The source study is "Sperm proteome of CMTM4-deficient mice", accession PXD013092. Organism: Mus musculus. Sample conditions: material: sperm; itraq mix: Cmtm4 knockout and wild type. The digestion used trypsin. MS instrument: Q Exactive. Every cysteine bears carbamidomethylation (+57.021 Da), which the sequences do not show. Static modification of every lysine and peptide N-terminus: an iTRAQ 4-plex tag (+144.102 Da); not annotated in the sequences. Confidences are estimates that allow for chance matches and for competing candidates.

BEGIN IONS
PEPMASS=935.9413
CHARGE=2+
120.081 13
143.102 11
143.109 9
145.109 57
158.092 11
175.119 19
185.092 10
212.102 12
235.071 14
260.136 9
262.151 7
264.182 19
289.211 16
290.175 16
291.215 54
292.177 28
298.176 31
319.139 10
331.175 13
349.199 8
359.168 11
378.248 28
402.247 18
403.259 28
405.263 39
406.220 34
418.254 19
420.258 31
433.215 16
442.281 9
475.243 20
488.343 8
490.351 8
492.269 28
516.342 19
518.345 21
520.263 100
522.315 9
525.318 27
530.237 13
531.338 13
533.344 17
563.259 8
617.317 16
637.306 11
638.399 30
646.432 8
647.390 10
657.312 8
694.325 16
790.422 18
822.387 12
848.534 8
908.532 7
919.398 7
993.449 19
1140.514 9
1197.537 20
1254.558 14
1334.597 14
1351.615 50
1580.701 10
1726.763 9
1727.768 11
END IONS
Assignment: FGGNPGGFGNQGGFGNSR
Confidence in the match: 0.99
PTMs: only the fixed ones
Error: +2.8 ppm
Intensity explained: 49%
Backbone bonds with an ion: 14 of 17
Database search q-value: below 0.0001
Taxon: Mus musculus
Precursor neutral mass: 1869.868 Da
Order taken from the database: G9-N10, G13-F14, G15-N16
Ions assigned:
F immonium 120.081
cleaved tag 145.109
y1-NH3 158.092
y1 175.119
internal PGG 212.102
y2 262.151
a1 264.182
b1 292.177
internal FGN 319.139
b2 349.199
y3-NH3 359.168
b3 406.220
y4 433.215
a4 492.269
b4 520.263
internal PGGFGN 530.237
y5-NH3 563.259
b5 617.317
y6 637.306
b6-NH3 657.312
y7 694.325
y8 822.387
y9-NH3 919.398
y10 993.449
y11 1140.514
y12 1197.537
y13 1254.558
y14-NH3 1334.597
y14 1351.615